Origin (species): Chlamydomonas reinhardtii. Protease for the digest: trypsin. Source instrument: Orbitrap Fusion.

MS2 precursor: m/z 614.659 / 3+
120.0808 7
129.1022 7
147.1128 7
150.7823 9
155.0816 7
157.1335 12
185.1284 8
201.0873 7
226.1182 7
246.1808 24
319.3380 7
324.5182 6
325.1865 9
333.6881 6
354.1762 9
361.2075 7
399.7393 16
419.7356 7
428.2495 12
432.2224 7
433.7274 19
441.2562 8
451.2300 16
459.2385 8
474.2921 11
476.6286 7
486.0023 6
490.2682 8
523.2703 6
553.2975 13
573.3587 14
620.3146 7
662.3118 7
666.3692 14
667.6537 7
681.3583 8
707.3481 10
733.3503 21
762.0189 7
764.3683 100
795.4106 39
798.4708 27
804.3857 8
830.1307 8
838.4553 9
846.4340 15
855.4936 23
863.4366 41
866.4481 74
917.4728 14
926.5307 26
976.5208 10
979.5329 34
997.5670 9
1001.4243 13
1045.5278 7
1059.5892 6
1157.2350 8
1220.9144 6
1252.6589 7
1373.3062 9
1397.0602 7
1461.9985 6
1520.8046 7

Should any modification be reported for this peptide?
No, nothing to report.

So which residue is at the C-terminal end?
Arginine (R)

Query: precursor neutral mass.
The expression (m/z − 1.00728) × 3 evaluates to 1840.955 Da.

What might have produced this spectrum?
RGNLPGAEALVGQQFER (99%)

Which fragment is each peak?
764.3683 -> y6, 866.4481 -> b9, 863.4366 -> y7, 795.4106 -> b8, 979.5329 -> b10, 433.7274 -> b9²⁺, 451.2300 -> y3, 666.3692 -> b7, 157.1335 -> int AL-CO, 707.3481 -> y5, 976.5208 -> y8, 838.4553 -> a9, 354.1762 -> y5²⁺, 325.1865 -> int NLP, 185.1284 -> int AL, 490.2682 -> b10²⁺, 441.2562 -> b4, 1520.8046 -> b15-H2O, 201.0873 -> int AE, 155.0816 -> int PG, 432.2224 -> y7²⁺, 226.1182 -> y3²⁺, 120.0808 -> imm(F), 333.6881 -> b7²⁺

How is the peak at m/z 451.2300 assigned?
The signal at m/z 451.2300 is annotated y3: the last 3 residues (FER), charge 1+.

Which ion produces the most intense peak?
The m/z 764.3683 peak is y6, meaning the last 6 residues (GQQFER), charge 1+.